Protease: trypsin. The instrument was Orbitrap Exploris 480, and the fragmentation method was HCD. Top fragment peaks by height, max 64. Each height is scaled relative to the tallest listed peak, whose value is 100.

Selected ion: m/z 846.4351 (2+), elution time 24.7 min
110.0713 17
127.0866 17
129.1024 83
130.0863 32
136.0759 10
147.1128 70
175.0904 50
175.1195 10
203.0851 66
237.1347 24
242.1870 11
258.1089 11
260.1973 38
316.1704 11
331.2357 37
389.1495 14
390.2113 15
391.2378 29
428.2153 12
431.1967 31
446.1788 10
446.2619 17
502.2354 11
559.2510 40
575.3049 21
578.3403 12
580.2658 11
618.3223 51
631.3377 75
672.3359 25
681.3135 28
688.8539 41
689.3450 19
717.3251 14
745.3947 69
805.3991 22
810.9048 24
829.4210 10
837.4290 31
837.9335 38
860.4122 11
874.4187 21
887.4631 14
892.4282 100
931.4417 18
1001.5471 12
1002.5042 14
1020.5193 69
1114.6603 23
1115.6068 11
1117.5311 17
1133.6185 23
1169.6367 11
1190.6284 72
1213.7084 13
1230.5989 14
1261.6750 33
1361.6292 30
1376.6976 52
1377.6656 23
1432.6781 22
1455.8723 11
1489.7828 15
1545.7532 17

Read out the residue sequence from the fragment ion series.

The precursor, m/z 846.4351 with charge state 2+, has neutral mass 1690.856 Da.

y series, read from the C-terminus, starting from water plus a proton (19.018):
y1 147.1128: +128.0950 = K
y2 260.1973: +113.0845 = L/I
y3 331.2357: +71.0384 = A
y4 446.2619: +115.0262 = D
y5 575.3049: +129.0430 = E
y7 805.3991: +230.0942 = perhaps E + T, or M + V (order unknown)
y8 892.4282: +87.0291 = S
y9 1020.5193: +128.0911 = K
y10 1133.6185: +113.0992 = L/I
y11 1190.6284: +57.0099 = G
y12 1261.6750: +71.0466 = A
y13 1376.6976: +115.0226 = D
y14 1489.7828: +113.0852 = L/I
From the last y ion to the intact peptide (MH+): 202.08 = perhaps A + M, or C + V, or T + T (order unknown)

b series (read from the N-terminus; start 1.007, a proton):
b2 203.0851: +202.0778 = perhaps A + M, or C + V, or D + S, or T + T (order unknown)
b3 316.1704: +113.0853 = L/I
b4 431.1967: +115.0263 = D
b5 502.2354: +71.0387 = A
b6 559.2510: +57.0156 = G
b7 672.3359: +113.0849 = L/I
b9 887.4631: +215.1272 = perhaps K + S (order unknown)
b? 1361.6292: +474.1661 = an unresolved gap
b? 1432.6781: +71.0489 = A
b? 1545.7532: +113.0751 = L/I
MH+ minus water minus the last b ion: 128.10 = K

That gives {202.0778}LDAGLKS{230.0942}EDALK; these steps do not settle the rest. L stands for leucine or isoleucine, which have the same mass.

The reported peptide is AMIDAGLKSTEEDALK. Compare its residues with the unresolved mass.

202.0778 = AM (calculated 202.078)
230.0942 = TE (calculated 230.090)
Peptide mass: 1690.845 Da (calculated).

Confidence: firm
Marked peaks: y1 (147.1128) | y2 (260.1973) | y3 (331.2357) | y4 (446.2619) | y5 (575.3049) | y7 (805.3991) | y8 (892.4282) | y9 (1020.5193) | y10 (1133.6185) | y11 (1190.6284) | y12 (1261.6750) | y12²⁺ (631.3377) | y13 (1376.6976) | y13²⁺ (688.8539) | y14 (1489.7828) | y14²⁺ (745.3947) | y15²⁺ (810.9048) | b2 (203.0851) | b3 (316.1704) | b4 (431.1967) | b5 (502.2354) | b6 (559.2510) | b7 (672.3359) | b9 (887.4631) | b13 (1361.6292) | b13²⁺ (681.3135) | b14 (1432.6781) | b15 (1545.7532) | y1-H2O (129.1024) | y1-NH3 (130.0863) | y2-H2O (242.1870) | y8-H2O (874.4187) | y9-H2O (1002.5042) | y10-H2O (1115.6068) | a2 (175.0904) | precursor-H2O²⁺ (837.4290) | precursor-H2O²⁺+i (837.9335)